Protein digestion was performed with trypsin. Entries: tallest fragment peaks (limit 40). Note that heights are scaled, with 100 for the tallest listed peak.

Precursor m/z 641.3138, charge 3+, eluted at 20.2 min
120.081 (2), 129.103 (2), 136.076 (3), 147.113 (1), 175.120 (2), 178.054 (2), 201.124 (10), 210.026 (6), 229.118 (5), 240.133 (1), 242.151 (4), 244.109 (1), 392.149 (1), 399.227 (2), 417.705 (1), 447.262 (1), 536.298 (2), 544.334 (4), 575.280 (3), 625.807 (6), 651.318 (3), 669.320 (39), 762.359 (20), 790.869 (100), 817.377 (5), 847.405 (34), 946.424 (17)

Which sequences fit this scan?
1. DLLGWSTSVESEETRGR (99%)

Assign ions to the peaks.
y1 175.12 | a2 201.12 | b2 229.12 | int GW 244.11 | b4 399.23 | y7^2 417.71 | y10^2 575.28 | y11^2 625.81 | y12^2 669.32 | y13^2 762.36 | y14^2 790.87 | y7-NH3 817.38 | y15^2 847.41 | y8-NH3 946.42

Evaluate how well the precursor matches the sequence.
We calculate m/z 641.3132, so the error is +1.0 ppm.

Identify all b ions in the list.
b2 and b4.